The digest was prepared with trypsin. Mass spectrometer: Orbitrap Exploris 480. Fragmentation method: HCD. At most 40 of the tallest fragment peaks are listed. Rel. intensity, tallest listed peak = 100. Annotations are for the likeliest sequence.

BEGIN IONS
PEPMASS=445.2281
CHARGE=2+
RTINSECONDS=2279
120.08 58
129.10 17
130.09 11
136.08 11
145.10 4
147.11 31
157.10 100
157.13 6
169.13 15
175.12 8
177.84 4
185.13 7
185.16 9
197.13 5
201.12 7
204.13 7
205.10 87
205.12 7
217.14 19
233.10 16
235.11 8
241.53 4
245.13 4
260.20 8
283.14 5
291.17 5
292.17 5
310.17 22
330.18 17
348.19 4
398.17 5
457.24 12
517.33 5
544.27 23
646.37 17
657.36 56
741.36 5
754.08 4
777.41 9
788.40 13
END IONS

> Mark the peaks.
y1: 147.11
y2: 310.17
y3: 457.24
y4: 544.27
y5: 657.36
y6: 788.40
b2: 233.10
y1-18: 129.10
y1-17: 130.09
y2-18: 292.17
a2: 205.10
int(LS): 201.12
int(ML-28): 217.14
int(SF): 235.11
int(ML): 245.13
int(LSF-18): 330.18
int(LSF): 348.19
int(SFY): 398.17
imm F: 120.08
imm Y: 136.08

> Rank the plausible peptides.
TMLSFYK
ID confidence: 99%

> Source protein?
Protein cmt-1 (cmt-1, O01975), residues 75 to 81.